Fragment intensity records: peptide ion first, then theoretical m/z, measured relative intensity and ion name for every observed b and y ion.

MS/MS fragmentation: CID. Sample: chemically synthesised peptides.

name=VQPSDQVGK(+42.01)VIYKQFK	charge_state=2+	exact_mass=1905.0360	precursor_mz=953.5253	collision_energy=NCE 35
#Ion m/z, height, Ion
422.240, 1, y3
527.246, 2, b5
550.335, 2, y4
690.406, 4, y11++
713.398, 5, y5
747.919, 2, y12++
754.373, 3, b7
826.482, 6, y6
839.962, 100, y14++
880.473, 2, b15++
903.991, 2, y15++
925.551, 6, y7
981.500, 1, b9
1080.568, 2, b10
1095.656, 1, y8
1152.678, 11, y9
1193.652, 2, b11
1251.746, 3, y10
1356.716, 1, b12
1379.805, 5, y11
1494.832, 2, y12
1678.916, 11, y14
END

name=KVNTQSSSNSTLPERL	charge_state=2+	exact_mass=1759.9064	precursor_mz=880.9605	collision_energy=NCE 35
#Ion m/z, height, Ion
288.203, 6, y2
342.214, 2, b3
417.246, 2, y3
443.261, 1, b4
514.298, 100, y4
571.320, 4, b5
627.382, 18, y5
658.352, 3, b6
710.357, 2, y13++
728.430, 11, y6
745.384, 3, b7
815.462, 37, y7
816.913, 7, y15++
832.416, 2, b8
929.505, 11, y8
946.459, 5, b9
1016.537, 16, y9
1033.491, 3, b10
1103.569, 26, y10
1134.539, 6, b11
1190.601, 50, y11
1247.623, 49, b12
1318.660, 14, y12
1419.707, 12, y13
1473.718, 4, b14
1533.750, 18, y14
1632.819, 7, y15
END

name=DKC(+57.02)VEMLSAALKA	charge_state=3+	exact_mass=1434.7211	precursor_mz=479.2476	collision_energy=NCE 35
#Ion m/z, height, Ion
202.584, 2, b3++
218.150, 11, y2
237.158, 7, y5++
244.129, 7, b2
252.118, 2, b4++
280.674, 9, y6++
316.639, 30, b5++
331.234, 16, y3
337.216, 9, y7++
382.159, 16, b6++
402.271, 36, y4
404.160, 7, b3
438.701, 45, b7++
467.257, 25, y9++
473.308, 48, y5
503.228, 14, b4
516.792, 2, y10++
517.736, 11, b9++
553.254, 20, b10++
560.340, 55, y6
596.807, 9, y11++
609.797, 32, b11++
632.271, 11, b5
673.424, 25, y7
673.844, 100, b12++
763.311, 9, b6
804.465, 5, y8
876.395, 7, b7
1218.586, 5, b11
END

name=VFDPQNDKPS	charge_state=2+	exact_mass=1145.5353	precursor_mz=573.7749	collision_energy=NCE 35
#Ion m/z, height, Ion
203.103, 14, y2
247.144, 19, b2
331.198, 7, y3
362.171, 37, b3
393.193, 26, y7++
446.225, 4, y4
450.707, 34, y8++
459.224, 1, b4
521.254, 15, b9++
524.241, 11, y9++
560.267, 8, y5
587.282, 3, b5
688.326, 2, y6
701.325, 6, b6
785.379, 100, y7
816.352, 11, b7
900.406, 74, y8
944.447, 20, b8
1047.474, 3, y9
END

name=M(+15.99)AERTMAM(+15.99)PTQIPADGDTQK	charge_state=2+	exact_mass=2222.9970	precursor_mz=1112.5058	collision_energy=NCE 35
#Ion m/z, height, Ion
376.219, 9, y3
548.267, 41, y5
635.817, 1, y12++
663.294, 8, y6
697.317, 4, b12++
736.312, 1, b6
807.349, 7, b7
831.384, 100, y8
860.898, 3, y16++
944.468, 12, y9
954.384, 18, b8
1003.470, 2, y18++
1038.988, 2, y19++
1039.453, 13, b19++
1051.437, 4, b9
1072.527, 5, y10
1152.485, 6, b10
1173.575, 2, y11
1270.627, 23, y12
1280.543, 10, b11
1393.627, 70, b12
1417.663, 2, y13
1561.717, 4, b14
1676.744, 47, b15
1720.788, 2, y16
1733.766, 4, b16
1848.792, 13, b17
END